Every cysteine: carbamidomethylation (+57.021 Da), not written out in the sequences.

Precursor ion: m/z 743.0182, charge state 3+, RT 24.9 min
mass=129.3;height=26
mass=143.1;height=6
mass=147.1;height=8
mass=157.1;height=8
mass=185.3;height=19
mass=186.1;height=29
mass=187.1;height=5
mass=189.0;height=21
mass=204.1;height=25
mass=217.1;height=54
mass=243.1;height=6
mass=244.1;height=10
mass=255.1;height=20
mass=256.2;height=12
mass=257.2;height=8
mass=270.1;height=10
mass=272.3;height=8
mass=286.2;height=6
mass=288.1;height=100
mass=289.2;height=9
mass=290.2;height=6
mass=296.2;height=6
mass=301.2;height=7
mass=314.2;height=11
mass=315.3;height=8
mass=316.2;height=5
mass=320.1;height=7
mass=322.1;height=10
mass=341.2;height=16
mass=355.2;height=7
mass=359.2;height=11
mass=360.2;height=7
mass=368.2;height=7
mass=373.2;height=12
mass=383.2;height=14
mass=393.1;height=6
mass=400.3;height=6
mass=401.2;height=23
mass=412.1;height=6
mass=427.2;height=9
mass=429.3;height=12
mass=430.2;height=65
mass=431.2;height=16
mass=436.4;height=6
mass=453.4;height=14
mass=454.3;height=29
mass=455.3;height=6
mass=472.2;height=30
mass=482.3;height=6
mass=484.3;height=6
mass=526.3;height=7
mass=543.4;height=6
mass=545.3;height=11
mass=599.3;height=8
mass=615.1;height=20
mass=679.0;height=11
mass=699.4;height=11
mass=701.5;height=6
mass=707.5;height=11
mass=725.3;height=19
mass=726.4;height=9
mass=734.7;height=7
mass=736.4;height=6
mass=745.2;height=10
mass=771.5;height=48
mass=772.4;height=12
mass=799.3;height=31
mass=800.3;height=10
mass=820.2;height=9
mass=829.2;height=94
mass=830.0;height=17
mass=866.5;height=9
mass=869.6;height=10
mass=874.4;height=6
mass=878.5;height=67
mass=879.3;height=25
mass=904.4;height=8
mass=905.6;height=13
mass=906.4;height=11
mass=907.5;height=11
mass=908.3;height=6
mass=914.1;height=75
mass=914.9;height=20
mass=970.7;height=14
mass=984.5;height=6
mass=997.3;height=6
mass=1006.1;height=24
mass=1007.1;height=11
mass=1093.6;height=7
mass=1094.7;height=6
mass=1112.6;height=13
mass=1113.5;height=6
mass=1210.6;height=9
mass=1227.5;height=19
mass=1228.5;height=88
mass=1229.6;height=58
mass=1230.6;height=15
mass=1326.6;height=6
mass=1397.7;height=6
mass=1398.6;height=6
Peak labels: [(288.1, "b_3"), (829.2, "y_17^2+"), (1228.5, "y_12"), (914.1, "y_19^2+"), (878.5, "y_18^2+"), (430.2, "y_4"), (1229.6, "y_12 isotope"), (217.1, "b_2"), (771.5, "y_16^2+"), (472.2, "b_5 or y_14^3+"), (454.3, "b_5-18"), (186.1, "y_2-18"), (204.1, "y_2"), (1006.1, "y_21^2+"), (401.2, "b_4"), (189.0, "a_2"), (615.1, "y_12^2+"), (725.3, "b_8-18"), (431.2, "y_4 isotope"), (970.7, "y_20^2+"), (383.2, "b_4-18"), (373.2, "a_4 or y_7^2+"), (679.0, "y_13^2+"), (707.5, "y_14^2+"), (545.3, "y_5"), (745.2, "y_7"), (270.1, "b_3-18"), (726.4, "b_8-18 isotope"), (147.1, "y_1"), (455.3, "b_5-18 isotope"), (412.1, "y_4-18"), (874.4, "y_8")]
Match: SEALAVDGAGKPGAEEAQ(+0.98)DPEGK
Match confidence: 95%
Monoisotopic mass: 2226.0288 Da | Precursor mass error: +1.8 ppm | Share of listed intensity explained: 60% | Bonds covered: 15 of 22 | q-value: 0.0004 | Protein: Chromogranin-A (CHGA, P10645) | Location: 272-294 | Protein's organism: Homo sapiens | Order taken from the database: S1-E2, G8-A9, P12-E15, A17-Q18, P20-E21

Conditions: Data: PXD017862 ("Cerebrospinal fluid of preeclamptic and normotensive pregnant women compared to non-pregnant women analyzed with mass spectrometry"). Derived from Homo sapiens. Sample conditions: material: cerebrospinal fluid. Proteins were subjected to digestion with trypsin. Instrument: Orbitrap Fusion Lumos (fragmentation by HCD). Fragment masses are of low resolution, good to about 0.5 m/z.